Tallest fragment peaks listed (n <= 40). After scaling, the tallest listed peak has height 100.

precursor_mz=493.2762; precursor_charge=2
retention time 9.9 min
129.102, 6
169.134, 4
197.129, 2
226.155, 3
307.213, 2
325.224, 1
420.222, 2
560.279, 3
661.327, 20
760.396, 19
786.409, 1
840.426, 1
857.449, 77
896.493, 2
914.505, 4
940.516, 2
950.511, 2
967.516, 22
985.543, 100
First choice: KPVTNAREA
Match probability: 0.98
Chemical formula: C41H72N14O14
Calculated mass: 984.5352 Da
Share of listed intensity explained: 87%
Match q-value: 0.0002
Source protein: Filamin-A (FLNA, P21333)
Position in protein: 220-228
Protein's organism: Homo sapiens
Observed mass: 984.538 Da
Residues whose order the peaks leave open: N5-E8
Fragment matches:
169.134,int PV-28
197.129,int PV
226.155,b2
307.213,b3-18
325.224,b3
420.222,y8-18^2
560.279,y5
661.327,y6
760.396,y7
840.426,y8-17
857.449,y8
896.493,b8
985.543,prec

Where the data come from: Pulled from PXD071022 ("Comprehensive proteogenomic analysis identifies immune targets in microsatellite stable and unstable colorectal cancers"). The sample derives from Homo sapiens. Sample conditions: material: primary tumor tissue (large intestine); clinical group: mucinous adenocarcinoma; extract: HLA class I peptides (W6/32 immunoprecipitation). Digestion: none; peptides measured without protease treatment. Acquisition instrument: Orbitrap Ascend.